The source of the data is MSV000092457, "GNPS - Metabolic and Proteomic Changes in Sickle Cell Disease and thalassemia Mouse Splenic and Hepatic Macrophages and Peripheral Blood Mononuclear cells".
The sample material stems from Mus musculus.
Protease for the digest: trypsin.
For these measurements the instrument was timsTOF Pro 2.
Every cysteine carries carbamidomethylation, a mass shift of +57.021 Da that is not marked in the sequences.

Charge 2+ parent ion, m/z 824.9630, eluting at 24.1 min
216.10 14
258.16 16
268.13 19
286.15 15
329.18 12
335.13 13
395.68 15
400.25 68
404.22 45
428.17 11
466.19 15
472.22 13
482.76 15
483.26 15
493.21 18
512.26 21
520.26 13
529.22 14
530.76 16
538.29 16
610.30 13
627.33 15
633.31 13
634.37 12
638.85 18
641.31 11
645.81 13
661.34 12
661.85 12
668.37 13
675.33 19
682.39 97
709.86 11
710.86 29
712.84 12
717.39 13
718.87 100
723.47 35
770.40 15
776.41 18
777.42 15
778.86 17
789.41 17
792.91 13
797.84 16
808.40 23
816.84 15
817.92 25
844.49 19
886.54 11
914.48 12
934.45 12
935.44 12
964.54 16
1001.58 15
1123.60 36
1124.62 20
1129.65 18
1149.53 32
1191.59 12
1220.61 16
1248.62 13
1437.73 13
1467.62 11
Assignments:
400.25	y4+
723.47	y7+
886.54	y8+
1001.58	y9+
1129.65	y10+
682.39	y12++
286.15	b2+
520.26	b4+
512.26	b8++
258.16	a2+
Match: VWPHKDYPLIPVGK
ID confidence: secure, 99%
Close rivals: none found
Modifications: none | Molecular formula: C81H121N19O18 | Mass error: -1.4 ppm | Intensity explained: 24% | Backbone bonds with an ion: 7 of 13 | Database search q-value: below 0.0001 | Measured neutral mass: 1647.911 Da